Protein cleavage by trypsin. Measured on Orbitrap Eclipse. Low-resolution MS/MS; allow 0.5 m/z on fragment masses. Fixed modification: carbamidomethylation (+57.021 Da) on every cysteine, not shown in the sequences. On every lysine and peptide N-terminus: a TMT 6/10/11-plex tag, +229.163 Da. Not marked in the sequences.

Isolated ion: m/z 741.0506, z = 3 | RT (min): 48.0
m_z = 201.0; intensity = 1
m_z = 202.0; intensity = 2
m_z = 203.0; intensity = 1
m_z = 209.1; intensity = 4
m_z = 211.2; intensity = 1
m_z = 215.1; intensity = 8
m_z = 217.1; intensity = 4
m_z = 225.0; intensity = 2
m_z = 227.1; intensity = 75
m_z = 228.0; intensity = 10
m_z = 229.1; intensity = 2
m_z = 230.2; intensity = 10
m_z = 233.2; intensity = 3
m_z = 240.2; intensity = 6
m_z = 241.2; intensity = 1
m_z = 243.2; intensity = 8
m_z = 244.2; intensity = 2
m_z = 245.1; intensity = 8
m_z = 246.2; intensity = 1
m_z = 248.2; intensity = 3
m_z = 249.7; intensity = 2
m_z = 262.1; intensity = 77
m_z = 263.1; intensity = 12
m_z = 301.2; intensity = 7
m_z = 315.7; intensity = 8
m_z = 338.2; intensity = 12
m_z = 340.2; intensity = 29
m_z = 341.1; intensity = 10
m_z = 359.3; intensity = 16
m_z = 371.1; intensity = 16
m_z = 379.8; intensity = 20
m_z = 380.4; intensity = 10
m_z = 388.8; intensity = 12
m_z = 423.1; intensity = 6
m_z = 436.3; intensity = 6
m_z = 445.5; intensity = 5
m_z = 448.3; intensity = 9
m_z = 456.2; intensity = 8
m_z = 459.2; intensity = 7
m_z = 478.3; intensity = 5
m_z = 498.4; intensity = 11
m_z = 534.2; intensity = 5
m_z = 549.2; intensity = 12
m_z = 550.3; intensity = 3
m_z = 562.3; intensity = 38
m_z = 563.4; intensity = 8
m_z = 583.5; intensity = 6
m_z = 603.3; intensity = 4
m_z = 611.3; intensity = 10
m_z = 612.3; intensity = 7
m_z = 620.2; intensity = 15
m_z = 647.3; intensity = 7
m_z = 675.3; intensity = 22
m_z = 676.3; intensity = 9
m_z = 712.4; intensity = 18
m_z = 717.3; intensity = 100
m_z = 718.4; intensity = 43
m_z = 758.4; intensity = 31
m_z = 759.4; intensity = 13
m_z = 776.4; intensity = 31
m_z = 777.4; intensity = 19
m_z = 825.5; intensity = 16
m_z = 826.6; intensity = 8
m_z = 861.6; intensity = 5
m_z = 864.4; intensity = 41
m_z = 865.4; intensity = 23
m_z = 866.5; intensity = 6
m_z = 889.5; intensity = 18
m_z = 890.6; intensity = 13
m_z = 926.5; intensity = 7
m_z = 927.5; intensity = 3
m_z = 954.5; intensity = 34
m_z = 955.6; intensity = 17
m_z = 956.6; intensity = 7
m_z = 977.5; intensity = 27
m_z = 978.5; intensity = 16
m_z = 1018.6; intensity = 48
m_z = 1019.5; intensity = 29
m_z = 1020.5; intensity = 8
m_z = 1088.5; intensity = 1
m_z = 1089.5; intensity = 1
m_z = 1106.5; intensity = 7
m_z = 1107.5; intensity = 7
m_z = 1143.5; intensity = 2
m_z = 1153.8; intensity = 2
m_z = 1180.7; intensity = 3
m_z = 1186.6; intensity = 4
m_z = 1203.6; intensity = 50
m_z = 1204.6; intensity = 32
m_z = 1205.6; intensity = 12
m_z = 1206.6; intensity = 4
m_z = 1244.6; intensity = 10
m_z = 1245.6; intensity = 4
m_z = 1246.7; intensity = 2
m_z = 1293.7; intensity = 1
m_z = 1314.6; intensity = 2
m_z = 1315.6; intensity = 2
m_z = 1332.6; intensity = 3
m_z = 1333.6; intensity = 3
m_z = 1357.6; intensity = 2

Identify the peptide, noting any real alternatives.
AM[Oxidation]NLTLEPEIFPAATDSR
Estimated probability: 0.99

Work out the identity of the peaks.
ion	m/z
y2-NH3+	245.1
y2+	262.1
b1+	301.2
b4++	338.2
y7++	359.3
b5++	388.8
b2+	448.3
y4+	478.3
a3+	534.2
y5+	549.2
y5+ isotope	550.3
b3+	562.3
b3+ isotope	563.4
y6-NH3+	603.3
y6+	620.2
b4+	675.3
b4+ isotope	676.3
y7+	717.3
y7+ isotope	718.4
b5-H2O+	758.4
b5-H2O+ isotope	759.4
b5+	776.4
b5+ isotope	777.4
y8+	864.4
y8+ isotope	865.4
b6+	889.5
b6+ isotope	890.6
y9+	977.5
y9+ isotope	978.5
b7+	1018.6
b7+ isotope	1019.5
y10+	1106.5
y11+	1203.6
y11+ isotope	1204.6
b9+	1244.6
b9+ isotope	1245.6
y12+	1332.6
y12+ isotope	1333.6

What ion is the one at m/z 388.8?
m/z 388.8 is assigned as b5++, that is, the first 5 residues (AMNLT), charge 2+.

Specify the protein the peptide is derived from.
Aminoacylase-1 (Acy1, Q99JW2), residues 333 to 350.

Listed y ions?
y2, y4, y5, y6, y7, y8, y9, y10, y11 and y12.